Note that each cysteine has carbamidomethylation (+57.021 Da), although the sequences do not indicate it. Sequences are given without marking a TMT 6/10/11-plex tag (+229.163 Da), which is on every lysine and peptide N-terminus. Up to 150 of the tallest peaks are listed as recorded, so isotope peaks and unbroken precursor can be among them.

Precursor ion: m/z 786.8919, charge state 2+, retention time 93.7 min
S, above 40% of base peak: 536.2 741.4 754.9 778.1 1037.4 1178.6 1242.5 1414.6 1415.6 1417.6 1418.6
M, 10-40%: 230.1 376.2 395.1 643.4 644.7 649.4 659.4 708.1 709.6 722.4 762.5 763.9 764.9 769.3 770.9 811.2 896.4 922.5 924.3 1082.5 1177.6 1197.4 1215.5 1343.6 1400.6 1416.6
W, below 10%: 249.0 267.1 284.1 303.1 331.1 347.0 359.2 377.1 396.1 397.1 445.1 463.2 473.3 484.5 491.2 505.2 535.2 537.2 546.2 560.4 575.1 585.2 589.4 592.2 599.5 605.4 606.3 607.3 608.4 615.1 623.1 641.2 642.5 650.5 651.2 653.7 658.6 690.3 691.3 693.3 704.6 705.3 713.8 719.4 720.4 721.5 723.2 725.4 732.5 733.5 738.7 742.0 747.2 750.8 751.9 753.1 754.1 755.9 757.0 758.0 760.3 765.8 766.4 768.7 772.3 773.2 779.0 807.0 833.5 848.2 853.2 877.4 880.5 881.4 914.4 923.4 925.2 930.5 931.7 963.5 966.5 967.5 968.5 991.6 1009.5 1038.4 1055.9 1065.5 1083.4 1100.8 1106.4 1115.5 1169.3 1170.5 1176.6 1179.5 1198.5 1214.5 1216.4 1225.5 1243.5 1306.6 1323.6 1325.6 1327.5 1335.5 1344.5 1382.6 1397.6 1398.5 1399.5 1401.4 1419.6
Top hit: TCCCLLCK
Reliability: 0.99
Chemical formula: C58[13C]8H115N15[15N]2O18S4; Explained intensity: 28%; Bond coverage: 7 of 7; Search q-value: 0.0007; Source protein: Collagen alpha-6(VI) chain (Col6a6, Q8C6K9); Position in protein: 1381-1388; Protein's organism: Mus musculus; Observed mass: 1571.769 Da
Peak labels:
a1 303.1
b1 331.1
y1-NH3 359.2
y1 376.2
y1 13C 377.1
a2 463.2
b2-H2O 473.3
b2 491.2
y2 536.2
y2 13C 537.2
a3 623.1
y3 649.4
y3 13C 650.5
b3 651.2
y4 762.5
parent-H2O++ 778.1
b4 811.2
a5 896.4
y5 922.5
y5 13C 923.4
b5 924.3
b5 13C 925.2
b6 1037.4
b6 13C 1038.4
y6-NH3 1065.5
y6 1082.5
y6 13C 1083.4
b7 1197.4
b7 13C 1198.5
y7-NH3 1225.5
y7 1242.5
y7 13C 1243.5

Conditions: Species: Mus musculus. For digestion, trypsin was used. Fragmentation by CID; spectra measured on Orbitrap Fusion Lumos. Low-resolution MS/MS; allow 0.5 m/z on fragment masses.